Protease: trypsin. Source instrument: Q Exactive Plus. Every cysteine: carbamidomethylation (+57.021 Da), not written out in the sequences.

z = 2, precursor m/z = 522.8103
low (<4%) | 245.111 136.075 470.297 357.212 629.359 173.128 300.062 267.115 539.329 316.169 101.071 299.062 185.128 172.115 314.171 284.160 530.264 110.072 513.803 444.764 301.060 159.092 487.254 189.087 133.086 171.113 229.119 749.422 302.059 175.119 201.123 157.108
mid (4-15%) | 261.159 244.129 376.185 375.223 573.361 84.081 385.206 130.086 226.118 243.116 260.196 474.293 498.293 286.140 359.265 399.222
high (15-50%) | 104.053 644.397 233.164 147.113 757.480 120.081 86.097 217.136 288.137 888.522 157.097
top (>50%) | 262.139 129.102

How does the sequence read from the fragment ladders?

Neutral precursor mass: 1043.606 Da, from m/z 522.8103 at charge 2+.

y series | from C-terminus | start H2O + H+ (19.018):
y1 147.113: +128.095 = K
y2 260.196: +113.083 = L/I
y3 359.265: +99.069 = V
y4 474.293: +115.028 = D
y5 573.361: +99.068 = V
y6 644.397: +71.036 = A
y7 757.480: +113.083 = L/I
y8 888.522: +131.042 = M
Step from the final y ion to the whole peptide (MH+): 156.09 = a gap that could be R, or G + V

The b-ion series, read from the N-terminus, with a start of 1.007 (one proton):
b 157.097: +156.090 = a gap that could be R, or G + V
b 288.137: +131.040 = M

Putting the steps together: (156.090 Da)MLAVDVLK. This is not a full sequence. Mass does not tell L from I, so L stands for either.

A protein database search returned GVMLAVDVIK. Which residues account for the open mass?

156.090 = GV (calculated 156.090)
Peptide mass: 1043.605 Da (calculated).

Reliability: 0.99
Ions assigned: {"imm K-NH3": 84.081, "imm L/I": 86.097, "imm M": 104.053, "a_2": 129.102, "y_1-NH3": 130.086, "y_1": 147.113, "b_2": 157.097, "int AV": 171.113, "int LA": 185.128, "y_2": 260.196, "int AVD": 286.140, "b_3": 288.137, "int VDV": 314.171, "int MLA": 316.169, "y_3": 359.265, "int AVDV": 385.206, "int LAVD": 399.222, "y_8++": 444.764, "y_4": 474.293, "precursor-H2O++": 513.803, "y_5": 573.361, "y_6": 644.397, "y_7": 757.480, "y_8": 888.522}